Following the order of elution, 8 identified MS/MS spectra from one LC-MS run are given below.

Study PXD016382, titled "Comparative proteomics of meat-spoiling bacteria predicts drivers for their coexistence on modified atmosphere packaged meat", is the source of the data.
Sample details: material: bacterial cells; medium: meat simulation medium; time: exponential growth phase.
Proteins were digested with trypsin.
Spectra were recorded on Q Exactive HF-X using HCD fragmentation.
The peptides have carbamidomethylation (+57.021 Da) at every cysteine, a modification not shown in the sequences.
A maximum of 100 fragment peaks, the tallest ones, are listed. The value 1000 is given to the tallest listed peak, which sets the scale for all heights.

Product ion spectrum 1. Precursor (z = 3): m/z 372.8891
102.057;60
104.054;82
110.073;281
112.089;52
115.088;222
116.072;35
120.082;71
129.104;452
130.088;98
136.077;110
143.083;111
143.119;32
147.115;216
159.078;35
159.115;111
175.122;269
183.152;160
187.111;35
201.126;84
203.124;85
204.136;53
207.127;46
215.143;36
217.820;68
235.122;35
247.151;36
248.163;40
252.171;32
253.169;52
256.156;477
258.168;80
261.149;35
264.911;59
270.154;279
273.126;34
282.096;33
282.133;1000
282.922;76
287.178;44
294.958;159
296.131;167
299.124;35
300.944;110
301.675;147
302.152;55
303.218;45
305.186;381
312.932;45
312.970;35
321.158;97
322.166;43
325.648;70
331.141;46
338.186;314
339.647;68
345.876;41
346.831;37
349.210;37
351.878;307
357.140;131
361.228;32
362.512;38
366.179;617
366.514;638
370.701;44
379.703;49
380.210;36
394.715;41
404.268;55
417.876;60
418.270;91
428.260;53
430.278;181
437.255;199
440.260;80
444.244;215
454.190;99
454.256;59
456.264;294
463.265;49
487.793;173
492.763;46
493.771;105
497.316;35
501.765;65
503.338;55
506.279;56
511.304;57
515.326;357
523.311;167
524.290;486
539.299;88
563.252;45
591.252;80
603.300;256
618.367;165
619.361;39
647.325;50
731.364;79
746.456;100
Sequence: AADIKDVTKR
Reliability: very likely, 90%
Alternative assignments: none
Backbone bonds with an ion: 9 of 9
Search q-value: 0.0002
Neutral mass: 1115.645 Da
Ions assigned:
| m/z | ion |
|---|---|
| 175.122 | y1 |
| 115.088 | a2 |
| 430.278 | y7++ |
| 487.793 | y8++ |
| 523.311 | y9++ |
| 618.367 | y5 |
| 143.083 | b2 |
| 746.456 | y6 |
| 404.268 | y3 |
| 503.338 | y4 |
| 112.089 | immonium R-NH3 |
| 463.265 | b9-NH3++ |
| 303.218 | y2 |
| 349.210 | y9+++ |
| 252.171 | y4++ |
Looks chimeric with: LREGM(+15.99)PIGTK, charge 3, m/z 373.21; its peaks: y1 147.115, y2 248.163, y3 305.186, y4 418.270, b4 456.264, y5 515.326, b5 603.300

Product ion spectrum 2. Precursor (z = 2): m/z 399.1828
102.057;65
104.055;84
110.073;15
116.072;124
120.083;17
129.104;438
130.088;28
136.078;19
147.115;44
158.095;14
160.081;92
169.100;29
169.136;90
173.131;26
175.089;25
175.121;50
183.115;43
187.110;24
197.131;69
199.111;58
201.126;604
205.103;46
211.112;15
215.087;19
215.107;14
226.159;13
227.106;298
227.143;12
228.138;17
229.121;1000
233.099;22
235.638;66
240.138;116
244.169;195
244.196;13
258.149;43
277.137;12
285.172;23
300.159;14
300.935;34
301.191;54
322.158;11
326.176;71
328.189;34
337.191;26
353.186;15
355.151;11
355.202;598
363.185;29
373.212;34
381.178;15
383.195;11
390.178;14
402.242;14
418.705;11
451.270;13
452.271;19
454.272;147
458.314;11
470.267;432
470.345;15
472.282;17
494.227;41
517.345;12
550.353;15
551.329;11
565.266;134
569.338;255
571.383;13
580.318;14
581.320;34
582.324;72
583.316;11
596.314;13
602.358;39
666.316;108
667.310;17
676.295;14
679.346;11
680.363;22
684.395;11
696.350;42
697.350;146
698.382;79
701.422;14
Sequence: MTAMGMR
Reliability: very likely, 90%
Alternative assignments: none
Backbone bonds with an ion: 5 of 6
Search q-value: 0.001
Neutral mass: 796.351 Da
Ions assigned:
| m/z | ion |
|---|---|
| 565.266 | y5 |
| 666.316 | y6 |
| 104.055 | immonium M |
| 175.121 | y1 |
| 205.103 | a2 |
| 494.227 | y4 |
| 363.185 | y3 |
| 233.099 | b2 |
| 215.087 | b2-H2O |
| 390.178 | p-H2O++ |
| 158.095 | y1-NH3 |
Looks chimeric with: VEVPEKP, charge 2, m/z 399.23; its peaks: y1 116.072, b2 229.121, y2 244.169, b3 328.189, y3 373.212, y4 470.267, y5 569.338, y6 698.382

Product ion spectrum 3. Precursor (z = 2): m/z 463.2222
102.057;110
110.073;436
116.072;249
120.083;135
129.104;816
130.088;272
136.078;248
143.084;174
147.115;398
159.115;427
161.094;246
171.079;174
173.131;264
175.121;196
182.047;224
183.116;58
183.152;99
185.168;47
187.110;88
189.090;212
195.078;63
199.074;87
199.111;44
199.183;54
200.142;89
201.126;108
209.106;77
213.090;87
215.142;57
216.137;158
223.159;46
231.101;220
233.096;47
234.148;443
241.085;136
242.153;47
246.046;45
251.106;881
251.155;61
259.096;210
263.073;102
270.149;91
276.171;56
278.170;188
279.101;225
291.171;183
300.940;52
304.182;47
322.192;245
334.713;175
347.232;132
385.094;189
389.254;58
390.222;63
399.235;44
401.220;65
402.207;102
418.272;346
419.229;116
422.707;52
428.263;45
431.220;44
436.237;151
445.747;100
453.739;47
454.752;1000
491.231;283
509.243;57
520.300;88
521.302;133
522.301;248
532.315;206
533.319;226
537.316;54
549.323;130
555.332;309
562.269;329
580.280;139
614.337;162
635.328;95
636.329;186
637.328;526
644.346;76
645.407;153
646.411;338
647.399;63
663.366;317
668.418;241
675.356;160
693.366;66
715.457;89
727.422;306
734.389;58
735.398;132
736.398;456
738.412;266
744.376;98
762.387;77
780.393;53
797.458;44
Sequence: DM(+15.99)NLNFR
Reliability: very likely, 90%
Alternative assignments: none
Backbone bonds with an ion: 5 of 6
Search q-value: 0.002
Neutral mass: 924.430 Da
Ions assigned:
| m/z | ion |
|---|---|
| 663.366 | y5 |
| 322.192 | y2 |
| 175.121 | y1 |
| 436.237 | y3 |
| 120.083 | immonium F |
| 549.323 | y4 |
| 263.073 | b2 |
| 199.074 | b2-CH4SO |
| 304.182 | y2-H2O |
| 431.220 | p-CH4SO++ |
Looks chimeric with: DYLIQSGK, charge 2, m/z 462.25; its peaks: y1 147.115, b2 279.101, y3 291.171, y4 419.229, y5 532.315, y6 645.407

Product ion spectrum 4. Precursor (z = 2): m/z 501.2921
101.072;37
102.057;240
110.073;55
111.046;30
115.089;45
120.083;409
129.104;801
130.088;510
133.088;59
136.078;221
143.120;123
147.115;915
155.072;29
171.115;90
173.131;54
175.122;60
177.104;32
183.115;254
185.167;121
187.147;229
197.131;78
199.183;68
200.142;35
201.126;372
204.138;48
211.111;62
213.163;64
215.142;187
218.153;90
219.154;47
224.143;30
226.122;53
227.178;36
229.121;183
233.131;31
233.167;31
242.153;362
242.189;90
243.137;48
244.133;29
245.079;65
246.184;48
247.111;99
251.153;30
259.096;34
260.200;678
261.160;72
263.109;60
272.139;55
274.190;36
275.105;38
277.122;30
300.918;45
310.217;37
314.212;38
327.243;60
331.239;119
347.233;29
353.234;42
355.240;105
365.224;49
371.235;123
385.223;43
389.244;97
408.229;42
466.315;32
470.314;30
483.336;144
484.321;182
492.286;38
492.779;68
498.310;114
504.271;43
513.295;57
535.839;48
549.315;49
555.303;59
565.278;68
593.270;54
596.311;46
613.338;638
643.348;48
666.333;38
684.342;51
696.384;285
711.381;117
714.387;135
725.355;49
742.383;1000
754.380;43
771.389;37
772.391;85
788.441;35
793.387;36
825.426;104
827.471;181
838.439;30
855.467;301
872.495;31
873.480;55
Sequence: RDLIDELK
Reliability: near certain, 99%
Alternative assignments: none
Backbone bonds with an ion: 6 of 7
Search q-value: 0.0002
Neutral mass: 1000.570 Da
Ions assigned:
| m/z | ion |
|---|---|
| 742.383 | b6 |
| 147.115 | y1 |
| 129.104 | y1-H2O |
| 260.200 | y2 |
| 613.338 | b5 |
| 130.088 | y1-NH3 |
| 855.467 | b7 |
| 102.057 | immonium E |
| 827.471 | a7 |
| 714.387 | a6 |
| 371.235 | y3-H2O |
| 498.310 | b4 |
| 389.244 | y3 |
| 242.189 | y2-H2O |
| 492.779 | p-NH3++ |
| 272.139 | b2 |
| 725.355 | b6-NH3 |
| 596.311 | b5-NH3 |
| 504.271 | y4 |
| 385.223 | b3 |
| 492.286 | p-H2O++ |
| 470.314 | a4 |
| 838.439 | b7-NH3 |

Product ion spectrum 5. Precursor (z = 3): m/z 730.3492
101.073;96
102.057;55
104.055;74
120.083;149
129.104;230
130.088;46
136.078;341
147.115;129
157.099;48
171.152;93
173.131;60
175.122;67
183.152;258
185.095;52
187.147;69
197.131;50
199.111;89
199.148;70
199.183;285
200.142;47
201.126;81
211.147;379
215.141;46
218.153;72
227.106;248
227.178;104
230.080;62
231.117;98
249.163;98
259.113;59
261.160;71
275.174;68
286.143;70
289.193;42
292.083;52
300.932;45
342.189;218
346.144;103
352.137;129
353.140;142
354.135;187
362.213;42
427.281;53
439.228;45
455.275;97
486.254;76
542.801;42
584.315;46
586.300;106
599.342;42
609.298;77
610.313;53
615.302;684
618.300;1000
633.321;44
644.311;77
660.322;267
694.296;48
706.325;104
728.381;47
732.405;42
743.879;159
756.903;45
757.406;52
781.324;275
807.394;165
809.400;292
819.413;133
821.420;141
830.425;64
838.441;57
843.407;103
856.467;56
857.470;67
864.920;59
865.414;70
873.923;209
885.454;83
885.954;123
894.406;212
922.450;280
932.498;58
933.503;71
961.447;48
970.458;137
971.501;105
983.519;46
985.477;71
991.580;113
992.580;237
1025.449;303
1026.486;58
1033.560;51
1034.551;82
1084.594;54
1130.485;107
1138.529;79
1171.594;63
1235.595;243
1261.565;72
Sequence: (-17.03)-QFSPEMCEIIKDNTTHGAK
Reliability: near certain, 99%
Alternative assignments: none
Backbone bonds with an ion: 13 of 18
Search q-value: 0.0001
Neutral mass: 2188.026 Da
Ions assigned:
| m/z | ion |
|---|---|
| 615.302 | y16+++ |
| 809.400 | y14++ |
| 922.450 | y16++ |
| 129.104 | y1-H2O |
| 873.923 | y15++ |
| 743.879 | y13++ |
| 120.083 | immonium F |
| 147.115 | y1 |
| 971.501 | y9 |
| 346.144 | b3 |
| 843.407 | y8 |
| 231.117 | a2 |
| 101.073 | immonium Q |
| 201.126 | y2-NH3 |
| 644.311 | y17+++ |
| 486.254 | y9++ |
| 104.055 | immonium M |
| 218.153 | y2 |
| 865.414 | y15-NH3++ |
| 275.174 | y3 |
| 259.113 | b2 |
| 864.920 | y15-H2O++ |
| 102.057 | immonium E |
| 1084.594 | y10 |
| 728.381 | y7 |
| 200.142 | y2-H2O |
| 130.088 | y1-NH3 |
| 599.342 | y11++ |
| 542.801 | y10++ |
Looks chimeric with: YIDHTLLKPEATEEQITILCQEAAK, charge 4, m/z 729.39; its peaks: y3 289.193, y6 706.325, y7 819.413, b7 856.467, y8 932.498

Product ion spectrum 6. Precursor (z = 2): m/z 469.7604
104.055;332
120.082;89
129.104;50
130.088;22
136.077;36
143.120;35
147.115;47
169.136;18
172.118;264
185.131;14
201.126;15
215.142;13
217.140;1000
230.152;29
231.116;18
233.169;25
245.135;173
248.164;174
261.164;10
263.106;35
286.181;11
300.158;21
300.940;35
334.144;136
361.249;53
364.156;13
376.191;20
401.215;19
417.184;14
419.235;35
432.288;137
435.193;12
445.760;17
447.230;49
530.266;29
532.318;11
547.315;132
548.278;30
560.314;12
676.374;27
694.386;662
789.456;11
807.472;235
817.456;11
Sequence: MLFDALTK
Reliability: near certain, 99%
Alternative assignments: none
Backbone bonds with an ion: 7 of 7
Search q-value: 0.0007
Neutral mass: 937.506 Da
Ions assigned:
| m/z | ion |
|---|---|
| 217.140 | a2 |
| 694.386 | y6 |
| 104.055 | immonium M |
| 807.472 | y7 |
| 248.164 | y2 |
| 245.135 | b2 |
| 432.288 | y4 |
| 334.144 | internal FDA |
| 547.315 | y5 |
| 120.082 | immonium F |
| 361.249 | y3 |
| 129.104 | y1-H2O |
| 447.230 | internal LFDA |
| 147.115 | y1 |
| 263.106 | internal FD |
| 230.152 | y2-H2O |
| 676.374 | y6-H2O |
| 233.169 | internal LF-CO |
| 130.088 | y1-NH3 |
| 300.158 | internal DAL |
| 376.191 | internal LFD |
| 185.131 | internal AL |
| 215.142 | internal LT |
| 789.456 | y7-H2O |
| 286.181 | internal ALT |
| 261.164 | internal LF |

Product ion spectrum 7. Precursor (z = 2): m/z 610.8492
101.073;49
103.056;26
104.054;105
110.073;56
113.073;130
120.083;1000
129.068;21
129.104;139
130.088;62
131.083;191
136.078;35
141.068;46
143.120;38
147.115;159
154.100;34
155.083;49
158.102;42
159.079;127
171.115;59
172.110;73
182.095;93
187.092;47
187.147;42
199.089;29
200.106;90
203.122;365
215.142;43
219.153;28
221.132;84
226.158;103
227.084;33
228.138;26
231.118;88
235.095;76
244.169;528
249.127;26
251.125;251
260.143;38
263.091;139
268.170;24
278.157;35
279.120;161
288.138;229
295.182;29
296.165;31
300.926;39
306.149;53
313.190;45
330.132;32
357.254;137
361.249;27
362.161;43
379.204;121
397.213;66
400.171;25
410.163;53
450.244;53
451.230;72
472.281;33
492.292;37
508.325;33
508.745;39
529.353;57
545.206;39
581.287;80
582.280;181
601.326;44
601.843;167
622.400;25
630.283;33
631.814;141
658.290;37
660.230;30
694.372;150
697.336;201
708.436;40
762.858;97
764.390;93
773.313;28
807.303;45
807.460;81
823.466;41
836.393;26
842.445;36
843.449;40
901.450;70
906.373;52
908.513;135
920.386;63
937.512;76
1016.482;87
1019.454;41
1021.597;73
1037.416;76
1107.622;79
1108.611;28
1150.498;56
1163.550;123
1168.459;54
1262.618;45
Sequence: QAITLLMATMK
Reliability: near certain, 99%
Alternative assignments: none
Backbone bonds with an ion: 9 of 10
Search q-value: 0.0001
Neutral mass: 1219.684 Da
Ions assigned:
| m/z | ion |
|---|---|
| 601.843 | p-H2O++ |
| 147.115 | y1 |
| 694.372 | y6 |
| 129.104 | y1-H2O |
| 908.513 | y8 |
| 379.204 | y3 |
| 104.054 | immonium M |
| 182.095 | b2-H2O |
| 200.106 | b2 |
| 807.460 | y7 |
| 581.287 | y5 |
| 172.110 | a2 |
| 1021.597 | y9 |
| 397.213 | b4-NH3 |
| 130.088 | y1-NH3 |
| 450.244 | y4 |
| 101.073 | a1 |
| 313.190 | b3 |
| 278.157 | y2 |
| 296.165 | b3-NH3 |
| 295.182 | b3-H2O |
| 622.400 | b6-H2O |
Looks chimeric with: GTFMMVFDHYEDLPK, charge 3, m/z 610.62; its peaks: b2 159.079, y2 244.169, b3 306.149, y3 357.254, y4 472.281, y5 601.326, y6 764.390, y7 901.450, y8 1016.482, y9 1163.550, y10 1262.618

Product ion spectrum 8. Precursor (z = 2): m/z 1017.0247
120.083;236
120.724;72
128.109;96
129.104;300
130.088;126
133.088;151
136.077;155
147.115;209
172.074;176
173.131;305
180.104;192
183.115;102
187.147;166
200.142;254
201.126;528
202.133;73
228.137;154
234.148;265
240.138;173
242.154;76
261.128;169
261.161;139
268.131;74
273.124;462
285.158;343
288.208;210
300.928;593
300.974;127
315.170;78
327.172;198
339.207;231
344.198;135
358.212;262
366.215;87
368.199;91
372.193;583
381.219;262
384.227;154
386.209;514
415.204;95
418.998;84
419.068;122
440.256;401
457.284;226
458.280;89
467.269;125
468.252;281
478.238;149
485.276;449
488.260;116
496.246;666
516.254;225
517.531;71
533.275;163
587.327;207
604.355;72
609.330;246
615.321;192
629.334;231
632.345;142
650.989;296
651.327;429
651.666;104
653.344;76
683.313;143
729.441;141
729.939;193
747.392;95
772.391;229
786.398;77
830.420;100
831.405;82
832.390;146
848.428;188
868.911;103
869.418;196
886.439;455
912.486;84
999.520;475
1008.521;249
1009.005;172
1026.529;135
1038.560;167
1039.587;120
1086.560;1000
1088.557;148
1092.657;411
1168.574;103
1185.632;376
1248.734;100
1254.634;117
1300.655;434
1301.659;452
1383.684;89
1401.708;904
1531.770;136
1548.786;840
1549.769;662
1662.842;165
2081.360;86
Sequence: VTGNLFTDVSLNYIDFSK
Reliability: near certain, 99%
Alternative assignments: none
Backbone bonds with an ion: 15 of 17
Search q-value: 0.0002
Neutral mass: 2032.035 Da
Ions assigned:
| m/z | ion |
|---|---|
| 1086.560 | y9 |
| 1401.708 | y12 |
| 1548.786 | y13 |
| 496.246 | y4 |
| 372.193 | b4 |
| 201.126 | b2 |
| 386.209 | internal TGNL |
| 999.520 | y8 |
| 273.124 | internal TGN |
| 886.439 | y7 |
| 1301.659 | y11 iso1 |
| 485.276 | b5 |
| 1300.655 | y11 |
| 1185.632 | y10 |
| 285.158 | internal GNL |
| 173.131 | a2 |
| 129.104 | y1-H2O |
| 468.252 | b5-NH3 |
| 234.148 | y2 |
| 381.219 | y3 |
| 200.142 | internal NL-CO |
| 1008.521 | p-NH3++ |
| 609.330 | y5 |
| 120.083 | immonium F |
| 772.391 | y6 |
| 457.284 | a5 |
| 147.115 | y1 |
| 869.418 | y7-NH3 |
| 615.321 | b6-NH3 |
| 848.428 | b8 |
| 172.074 | internal GN |
| 240.138 | b3-H2O |
| 136.077 | immonium Y |
| 228.137 | internal NL |
| 478.238 | y4-H2O |
| 632.345 | b6 |
| 261.161 | internal LF |
| 1531.770 | y13-NH3 |
| 344.198 | a4 |
| 130.088 | y1-NH3 |
| 467.269 | b5-H2O |
| 183.115 | b2-H2O |
| 830.420 | b8-H2O |
| 1383.684 | y12-H2O |
| 831.405 | b8-NH3 |
| 315.170 | internal SLN |
| 604.355 | a6 |